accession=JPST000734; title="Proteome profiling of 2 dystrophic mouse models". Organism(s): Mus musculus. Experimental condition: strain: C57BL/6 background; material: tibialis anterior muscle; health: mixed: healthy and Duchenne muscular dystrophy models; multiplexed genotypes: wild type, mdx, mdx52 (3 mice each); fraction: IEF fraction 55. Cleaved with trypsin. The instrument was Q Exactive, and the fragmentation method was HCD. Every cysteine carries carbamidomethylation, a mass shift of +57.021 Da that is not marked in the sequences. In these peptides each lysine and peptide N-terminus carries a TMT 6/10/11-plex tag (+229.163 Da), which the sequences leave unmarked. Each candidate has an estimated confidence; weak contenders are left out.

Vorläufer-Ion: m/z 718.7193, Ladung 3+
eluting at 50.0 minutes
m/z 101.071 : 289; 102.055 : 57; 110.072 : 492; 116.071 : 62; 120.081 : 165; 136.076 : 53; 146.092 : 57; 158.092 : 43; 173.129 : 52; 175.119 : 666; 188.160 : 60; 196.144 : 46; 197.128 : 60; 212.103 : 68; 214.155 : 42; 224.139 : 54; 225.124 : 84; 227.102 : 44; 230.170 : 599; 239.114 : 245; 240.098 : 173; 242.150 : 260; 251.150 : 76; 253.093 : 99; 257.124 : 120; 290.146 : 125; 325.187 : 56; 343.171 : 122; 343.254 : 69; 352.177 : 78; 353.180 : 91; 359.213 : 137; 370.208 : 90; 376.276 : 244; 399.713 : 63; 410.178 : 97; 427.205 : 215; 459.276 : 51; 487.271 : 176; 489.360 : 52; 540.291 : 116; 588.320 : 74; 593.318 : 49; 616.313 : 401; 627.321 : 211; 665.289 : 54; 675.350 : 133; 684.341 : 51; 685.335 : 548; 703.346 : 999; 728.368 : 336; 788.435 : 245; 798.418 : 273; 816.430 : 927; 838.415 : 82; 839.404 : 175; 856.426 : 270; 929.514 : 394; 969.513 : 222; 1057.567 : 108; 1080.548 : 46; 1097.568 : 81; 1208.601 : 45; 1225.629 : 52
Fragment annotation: y(1) +R at 175.119; y(2) +D at 290.146; y(3) +H at 427.205; y(4) +L at 540.291; y(5) +S at 627.321; y(6) +T at 728.368; y(7) +Q at 856.426; y(8) +L at 969.513; y(9) +Q at 1097.568; y(10) +Q at 1225.629; b(1) +E at 359.213; b(2) +Q at 487.271; b(3) +E at 616.313; b(4) +S at 703.346; b(5) +I at 816.430; b(6) +I at 929.514; b(7) +Q at 1057.567; y(1)-NH3 at 158.092; y(3)-NH3 at 410.178; y(7)-H2O at 838.415; y(7)-NH3 at 839.404; y(9)-NH3 at 1080.548; y(10)-NH3 at 1208.601; b(4)-H2O at 685.335; b(5)-H2O at 798.418; a(2) at 459.276; a(3) at 588.320; a(4) at 675.350; a(5) at 788.435; int IQ-CO at 214.155; int IQ at 242.150; int LH at 251.150; int HD at 253.093; int QQ at 257.124; int IQQ at 370.208; immonium Q at 101.071; immonium E at 102.055; immonium H at 110.072; tag ion at 230.170
Match: EQESIIQQLQTSLHDR
Chance of being right: 99%
Mass error: +3.8 ppm
Cleavages seen: 15 of 15
Protein's organism: Mus musculus
Residues the ladder does not order: none